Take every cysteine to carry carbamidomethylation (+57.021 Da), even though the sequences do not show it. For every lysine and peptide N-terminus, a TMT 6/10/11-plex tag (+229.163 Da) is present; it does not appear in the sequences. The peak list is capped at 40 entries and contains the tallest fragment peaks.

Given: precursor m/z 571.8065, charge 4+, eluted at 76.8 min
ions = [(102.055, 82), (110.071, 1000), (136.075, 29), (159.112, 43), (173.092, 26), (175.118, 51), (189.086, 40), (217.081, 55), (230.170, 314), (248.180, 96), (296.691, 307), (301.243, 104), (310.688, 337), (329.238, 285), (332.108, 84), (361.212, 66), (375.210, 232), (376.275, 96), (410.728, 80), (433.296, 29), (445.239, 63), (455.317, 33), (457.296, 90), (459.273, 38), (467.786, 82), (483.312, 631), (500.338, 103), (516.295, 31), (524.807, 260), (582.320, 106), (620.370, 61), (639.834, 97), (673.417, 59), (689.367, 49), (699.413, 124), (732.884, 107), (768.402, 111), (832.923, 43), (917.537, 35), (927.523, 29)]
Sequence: VPGHEASVDDNPFGTRK
Probability: 99%
PTMs: only the fixed ones | Molecular formula: C94[13C]8H160N26[15N]2O31 | Calculated monoisotopic mass: 2283.2013 Da | Mass error: -1.9 ppm | Intensity explained: 79% | Cleavages seen: 11 of 16 | Residues the ladder does not order: P2-G3, P12-R16
Peak assignments:
y1+ 376.275
y6++ 467.786
y7++ 524.807
y8++ 582.320
y9++ 639.834
y10++ 689.367
y11++ 732.884
y12++ 768.402
y13++ 832.923
b1+ 329.238
b3+ 483.312
b4+ 620.370
b4++ 310.688
b5++ 375.210
b6++ 410.728
y4-NH3+ 673.417
y6-NH3+ 917.537
y6-NH3++ 459.273
y7-NH3++ 516.295
b7-H2O++ 445.239
a1+ 301.243
a3+ 455.317
imm(E) 102.055
imm(H) 110.071
whole tag 230.170

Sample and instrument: Sampled organism(s): Mus musculus. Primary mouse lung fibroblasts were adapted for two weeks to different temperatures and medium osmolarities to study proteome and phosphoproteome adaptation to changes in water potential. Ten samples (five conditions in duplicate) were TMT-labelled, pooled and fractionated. Recorded for this sample: material: primary lung fibroblasts; tmt channels: control, hypoosmotic, hyperosmotic, low temperature, high temperature (duplicates) mixed in one run. Protein digestion was performed with trypsin. Tandem mass spectra were obtained on Q Exactive by means of HCD fragmentation.